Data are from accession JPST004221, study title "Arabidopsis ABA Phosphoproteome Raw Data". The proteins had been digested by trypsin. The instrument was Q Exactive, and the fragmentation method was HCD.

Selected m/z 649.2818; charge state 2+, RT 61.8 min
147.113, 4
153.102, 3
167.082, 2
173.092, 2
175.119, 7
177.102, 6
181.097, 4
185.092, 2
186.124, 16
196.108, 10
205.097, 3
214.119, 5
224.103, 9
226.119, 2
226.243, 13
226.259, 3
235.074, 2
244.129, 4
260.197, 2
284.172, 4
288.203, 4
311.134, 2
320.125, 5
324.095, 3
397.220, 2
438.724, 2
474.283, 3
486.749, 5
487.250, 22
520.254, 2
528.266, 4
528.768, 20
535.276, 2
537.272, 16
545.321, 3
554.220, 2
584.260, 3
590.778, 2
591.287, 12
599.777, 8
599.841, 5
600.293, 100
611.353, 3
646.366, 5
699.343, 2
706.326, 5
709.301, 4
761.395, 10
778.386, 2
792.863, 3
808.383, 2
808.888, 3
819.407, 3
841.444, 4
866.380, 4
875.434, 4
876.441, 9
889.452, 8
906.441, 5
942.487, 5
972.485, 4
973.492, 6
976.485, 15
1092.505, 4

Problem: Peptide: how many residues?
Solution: Residue count: 11.

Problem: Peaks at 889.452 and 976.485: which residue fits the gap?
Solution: Gap: 87.033 | Match: serine (S) | Residue mass: 87.032

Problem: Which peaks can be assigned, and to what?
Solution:
175.119: y1
288.203: y2
474.283: y3
545.321: y4
646.366: y5
761.395: y6
889.452: y7
976.485: y8
537.272: y9 2+
528.266: y9-H2O 2+
224.103: b3-H3PO4
311.134: b4-H3PO4
554.220: b6-H3PO4
600.293: precursor-H3PO4 2+
167.082: internal PS-H2O
173.092: internal TA
185.092: internal PS

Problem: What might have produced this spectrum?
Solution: GS[Phospho]PSQDTAWLR (prob. 0.99)

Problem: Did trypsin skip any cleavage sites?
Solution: Count: 0.